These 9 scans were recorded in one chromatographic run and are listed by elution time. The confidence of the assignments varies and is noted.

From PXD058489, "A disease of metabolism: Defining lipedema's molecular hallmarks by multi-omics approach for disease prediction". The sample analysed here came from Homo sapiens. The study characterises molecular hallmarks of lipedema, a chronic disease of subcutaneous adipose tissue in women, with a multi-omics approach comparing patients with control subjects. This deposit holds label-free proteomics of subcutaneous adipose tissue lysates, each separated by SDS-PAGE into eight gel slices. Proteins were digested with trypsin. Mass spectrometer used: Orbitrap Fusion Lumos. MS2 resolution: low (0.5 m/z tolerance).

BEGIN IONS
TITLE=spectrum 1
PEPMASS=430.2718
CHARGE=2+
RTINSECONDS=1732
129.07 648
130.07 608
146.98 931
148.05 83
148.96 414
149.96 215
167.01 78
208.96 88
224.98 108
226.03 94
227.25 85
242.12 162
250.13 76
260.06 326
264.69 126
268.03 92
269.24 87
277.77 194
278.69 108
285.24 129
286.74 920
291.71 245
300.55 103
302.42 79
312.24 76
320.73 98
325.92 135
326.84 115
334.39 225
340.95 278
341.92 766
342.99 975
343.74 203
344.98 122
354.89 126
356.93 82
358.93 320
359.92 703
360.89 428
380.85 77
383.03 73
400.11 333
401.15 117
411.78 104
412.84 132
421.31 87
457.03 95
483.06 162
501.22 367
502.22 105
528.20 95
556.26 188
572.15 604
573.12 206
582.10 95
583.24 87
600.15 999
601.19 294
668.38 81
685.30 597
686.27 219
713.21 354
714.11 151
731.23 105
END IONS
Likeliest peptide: RKDTVIK, probability 98%
PTMs: none | Explained intensity: 34% | Bond coverage: 5 of 6 | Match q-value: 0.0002 | Neutral mass: 858.529 Da | Order taken from the database: R1-K2
Interpreted peaks: {"146.98": "y1", "260.06": "y2", "358.93": "y3", "285.24": "b2", "400.11": "b3", "501.22": "b4", "600.15": "b5", "713.21": "b6", "268.03": "b2-NH3", "383.03": "b3-NH3", "483.06": "b4-H2O", "129.07": "a1 or y1-H2O", "421.31": "precursor-H2O^2", "401.15": "b3 isotope", "502.22": "b4 isotope", "601.19": "b5 isotope", "714.11": "b6 isotope"}

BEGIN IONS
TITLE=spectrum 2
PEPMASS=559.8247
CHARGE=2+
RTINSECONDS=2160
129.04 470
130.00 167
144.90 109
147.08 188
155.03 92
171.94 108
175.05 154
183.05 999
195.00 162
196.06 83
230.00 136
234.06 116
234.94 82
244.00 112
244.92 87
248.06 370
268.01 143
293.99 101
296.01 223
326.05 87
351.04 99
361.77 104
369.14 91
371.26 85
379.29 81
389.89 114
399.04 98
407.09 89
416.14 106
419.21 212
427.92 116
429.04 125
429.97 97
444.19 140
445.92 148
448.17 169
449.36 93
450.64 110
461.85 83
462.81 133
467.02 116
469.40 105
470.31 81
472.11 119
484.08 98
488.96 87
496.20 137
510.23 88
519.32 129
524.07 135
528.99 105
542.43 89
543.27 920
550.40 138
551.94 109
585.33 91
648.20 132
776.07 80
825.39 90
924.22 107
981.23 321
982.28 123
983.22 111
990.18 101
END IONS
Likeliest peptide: KTLKDDLASK, probability 90%
PTMs: none | Explained intensity: 11% | Bond coverage: 4 of 9 | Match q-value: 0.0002 | Species: Homo sapiens | Neutral mass: 1117.635 Da | Order taken from the database: K1-T2, L3-K4, D5-A8
Interpreted peaks: {"147.08": "y1", "234.06": "y2", "648.20": "y6", "230.00": "b2", "129.04": "y1-H2O", "326.05": "b3-NH3"}

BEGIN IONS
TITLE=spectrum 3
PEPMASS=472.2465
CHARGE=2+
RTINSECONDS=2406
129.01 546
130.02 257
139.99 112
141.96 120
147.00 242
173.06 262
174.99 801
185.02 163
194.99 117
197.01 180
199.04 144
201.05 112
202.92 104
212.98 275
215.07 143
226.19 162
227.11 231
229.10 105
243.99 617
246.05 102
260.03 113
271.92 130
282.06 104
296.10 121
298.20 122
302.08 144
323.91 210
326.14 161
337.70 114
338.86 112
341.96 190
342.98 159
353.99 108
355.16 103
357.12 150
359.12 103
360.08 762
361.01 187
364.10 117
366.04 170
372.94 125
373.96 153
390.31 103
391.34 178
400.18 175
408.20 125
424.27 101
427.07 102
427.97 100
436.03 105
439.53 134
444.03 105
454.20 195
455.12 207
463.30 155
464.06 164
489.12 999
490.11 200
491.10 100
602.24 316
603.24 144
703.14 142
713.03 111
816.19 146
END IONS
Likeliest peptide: (-17.03)-QTEIEGKR, probability 98%
PTMs: cyclisation to pyroglutamate on the N-terminus | Explained intensity: 39% | Bond coverage: 5 of 7 | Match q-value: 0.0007 | Species: Homo sapiens | Neutral mass: 942.478 Da | Order taken from the database: Q1-T2, G6-K7
Interpreted peaks: {"174.99": "y1", "360.08": "y3", "489.12": "y4", "602.24": "y5", "366.04": "y6^2", "212.98": "b2", "341.96": "b3", "455.12": "b4", "194.99": "b2-H2O", "323.91": "b3-H2O", "185.02": "a2", "463.30": "precursor-H2O^2", "361.01": "y3 isotope", "490.11": "y4 isotope", "603.24": "y5 isotope"}

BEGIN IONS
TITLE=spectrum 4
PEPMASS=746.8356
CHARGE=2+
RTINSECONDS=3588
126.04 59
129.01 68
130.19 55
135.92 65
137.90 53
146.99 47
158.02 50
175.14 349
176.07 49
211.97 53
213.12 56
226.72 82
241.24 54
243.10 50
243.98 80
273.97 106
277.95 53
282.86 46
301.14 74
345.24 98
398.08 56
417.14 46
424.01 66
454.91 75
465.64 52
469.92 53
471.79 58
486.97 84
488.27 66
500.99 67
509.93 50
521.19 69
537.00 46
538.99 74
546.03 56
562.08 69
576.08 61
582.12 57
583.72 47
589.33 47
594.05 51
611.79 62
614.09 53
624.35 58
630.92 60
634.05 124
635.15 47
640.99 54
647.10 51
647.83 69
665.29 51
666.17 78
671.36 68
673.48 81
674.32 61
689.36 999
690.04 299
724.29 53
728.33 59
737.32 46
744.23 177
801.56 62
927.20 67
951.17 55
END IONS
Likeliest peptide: EFSDPLDIPGAGAM(+15.99)G, probability 40% or EDFNSKHM(+15.99)ANQR, probability 5%
The fragments do not clearly separate these candidates.
Neutral mass: 1491.657 Da
Interpreted peaks for the first candidate: {"689.36": "y8 or b6"}

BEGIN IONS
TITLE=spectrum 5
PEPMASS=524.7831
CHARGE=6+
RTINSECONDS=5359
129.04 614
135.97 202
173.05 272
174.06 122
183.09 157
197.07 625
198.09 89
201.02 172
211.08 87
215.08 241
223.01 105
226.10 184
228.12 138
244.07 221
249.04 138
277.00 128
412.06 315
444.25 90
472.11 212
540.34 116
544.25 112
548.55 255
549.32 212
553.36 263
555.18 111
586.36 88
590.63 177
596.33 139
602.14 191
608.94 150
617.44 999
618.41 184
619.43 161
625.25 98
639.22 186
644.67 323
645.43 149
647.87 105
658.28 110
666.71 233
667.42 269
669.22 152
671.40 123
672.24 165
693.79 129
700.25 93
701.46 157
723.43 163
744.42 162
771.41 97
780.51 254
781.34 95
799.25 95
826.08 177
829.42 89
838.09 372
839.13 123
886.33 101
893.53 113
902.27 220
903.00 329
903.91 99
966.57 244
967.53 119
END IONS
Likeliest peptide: EILNSLDKEAVKEDNLVHWERPQRPK, probability 99%
PTMs: none | Explained intensity: 26% | Bond coverage: 5 of 25 | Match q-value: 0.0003 | Species: Homo sapiens | Neutral mass: 3142.655 Da | Order taken from the database: E1-V11, K12-E13, D14-V17, H18-R21, P22-R24, P25-K26
Interpreted peaks: {"244.07": "y2", "625.25": "y5", "617.44": "y9^2", "838.09": "y13^2", "966.57": "y15^2", "644.67": "y15^3", "129.04": "y1-H2O", "215.08": "a2", "893.53": "y7-NH3 or y14-H2O^2"}

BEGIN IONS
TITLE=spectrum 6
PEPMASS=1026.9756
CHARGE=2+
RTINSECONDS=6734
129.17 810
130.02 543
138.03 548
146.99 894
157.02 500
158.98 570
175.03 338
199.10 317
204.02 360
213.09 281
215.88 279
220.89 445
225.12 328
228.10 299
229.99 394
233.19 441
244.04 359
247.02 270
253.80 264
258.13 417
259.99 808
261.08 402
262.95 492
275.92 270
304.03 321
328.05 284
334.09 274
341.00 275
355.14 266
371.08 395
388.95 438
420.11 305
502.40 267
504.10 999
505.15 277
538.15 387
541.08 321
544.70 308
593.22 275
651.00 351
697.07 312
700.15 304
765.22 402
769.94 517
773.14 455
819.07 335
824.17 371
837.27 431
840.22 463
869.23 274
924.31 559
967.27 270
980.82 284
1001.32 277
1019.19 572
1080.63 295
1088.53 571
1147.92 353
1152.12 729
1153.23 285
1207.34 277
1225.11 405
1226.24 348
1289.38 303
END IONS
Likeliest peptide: LFQDM(+15.99)LHSIDWM(+15.99)DEIK, probability 99%
PTMs: oxidation on M5 and oxidation on M12 | Explained intensity: 24% | Bond coverage: 5 of 15 | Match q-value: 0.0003 | Species: Homo sapiens | Neutral mass: 2051.937 Da | Order taken from the database: L1-L6, S8-D10, W11-E14
Interpreted peaks: {"146.99": "y1", "259.99": "y2", "837.27": "y6", "1152.12": "y9", "1289.38": "y10", "233.19": "a2", "388.95": "y3 or b3", "504.10": "y4 or b4", "651.00": "b5 or y5", "158.98": "immonium W", "1153.23": "y9 isotope"}

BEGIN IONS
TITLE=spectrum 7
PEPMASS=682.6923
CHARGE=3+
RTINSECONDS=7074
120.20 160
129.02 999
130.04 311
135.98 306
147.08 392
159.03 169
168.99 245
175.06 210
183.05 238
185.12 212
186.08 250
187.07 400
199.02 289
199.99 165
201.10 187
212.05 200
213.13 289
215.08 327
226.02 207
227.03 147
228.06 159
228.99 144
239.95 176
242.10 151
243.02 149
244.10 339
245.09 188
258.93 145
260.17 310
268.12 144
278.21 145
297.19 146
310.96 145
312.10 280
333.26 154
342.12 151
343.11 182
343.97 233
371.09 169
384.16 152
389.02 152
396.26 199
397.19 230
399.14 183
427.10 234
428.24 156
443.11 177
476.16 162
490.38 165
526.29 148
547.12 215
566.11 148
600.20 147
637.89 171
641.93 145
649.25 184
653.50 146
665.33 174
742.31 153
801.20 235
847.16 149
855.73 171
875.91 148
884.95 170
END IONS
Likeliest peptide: DKKFM(+15.99)TLDPVSQDALPPK, probability 60%
Neutral mass: 2045.055 Da
Interpreted peaks: {"147.08": "y1", "526.29": "y10^2", "187.07": "b3^2", "260.17": "b4^2", "129.02": "y1-H2O", "649.25": "b5-NH3", "226.02": "b2-H2O or y2-H2O", "244.10": "y2 or b2", "120.20": "immonium F"}

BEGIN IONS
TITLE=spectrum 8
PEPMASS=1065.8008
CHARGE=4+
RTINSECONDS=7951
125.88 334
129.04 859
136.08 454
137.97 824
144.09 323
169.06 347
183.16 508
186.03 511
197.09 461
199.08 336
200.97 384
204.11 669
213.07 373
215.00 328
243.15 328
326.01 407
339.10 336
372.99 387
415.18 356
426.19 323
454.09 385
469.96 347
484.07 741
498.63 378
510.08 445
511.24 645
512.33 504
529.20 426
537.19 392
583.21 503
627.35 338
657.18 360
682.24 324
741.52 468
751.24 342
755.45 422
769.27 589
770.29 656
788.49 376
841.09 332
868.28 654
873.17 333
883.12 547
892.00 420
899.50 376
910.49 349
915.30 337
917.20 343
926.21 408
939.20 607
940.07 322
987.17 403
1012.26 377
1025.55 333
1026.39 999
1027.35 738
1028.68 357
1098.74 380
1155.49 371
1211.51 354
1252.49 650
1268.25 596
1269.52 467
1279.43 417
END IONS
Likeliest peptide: KLLVDSLPPSTKPFQEAQSELNQAAADLNQSAGEVVHATR, probability 90%
PTMs: none | Explained intensity: 23% | Bond coverage: 10 of 39 | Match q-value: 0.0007 | Species: Homo sapiens | Neutral mass: 4259.174 Da | Order taken from the database: K1-V4, D5-L7, P8-E20, N22-Q30, G33-E34, H37-R40
Interpreted peaks: {"484.07": "y4", "583.21": "y5", "682.24": "y6", "868.28": "y8", "939.20": "y9", "1026.39": "y10", "454.09": "b4", "769.27": "b7", "1098.74": "b20^2", "1155.49": "b21^2", "940.07": "y9 isotope", "1027.35": "y10 isotope"}

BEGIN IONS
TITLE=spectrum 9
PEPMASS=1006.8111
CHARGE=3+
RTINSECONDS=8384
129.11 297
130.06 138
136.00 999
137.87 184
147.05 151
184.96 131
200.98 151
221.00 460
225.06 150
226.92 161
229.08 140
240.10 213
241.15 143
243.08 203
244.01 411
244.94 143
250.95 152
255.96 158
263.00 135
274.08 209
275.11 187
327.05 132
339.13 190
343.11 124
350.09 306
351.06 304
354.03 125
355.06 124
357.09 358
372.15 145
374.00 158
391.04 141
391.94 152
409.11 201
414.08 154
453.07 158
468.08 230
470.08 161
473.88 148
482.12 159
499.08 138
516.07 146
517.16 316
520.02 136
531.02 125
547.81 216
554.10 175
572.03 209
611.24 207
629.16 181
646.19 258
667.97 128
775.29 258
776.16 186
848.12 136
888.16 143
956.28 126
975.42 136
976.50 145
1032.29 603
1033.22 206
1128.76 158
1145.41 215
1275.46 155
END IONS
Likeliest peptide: YGESYLDQILNGM(+15.99)DEELGSLEELEKK, probability 90%
PTMs: oxidation on M13 | Explained intensity: 34% | Bond coverage: 10 of 25 | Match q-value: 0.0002 | Species: Homo sapiens | Neutral mass: 3017.411 Da | Order taken from the database: Y1-G2, S4-L6, D7-Q8, I9-E16, G18-L20, L23-K25
Interpreted peaks: {"147.05": "y1", "517.16": "y4", "646.19": "y5", "775.29": "y6", "1032.29": "y9", "1145.41": "y10", "221.00": "b2", "350.09": "b3", "357.09": "b6^2", "956.28": "b8", "975.42": "y8 or y17^2", "136.00": "immonium Y", "1033.22": "y9 isotope"}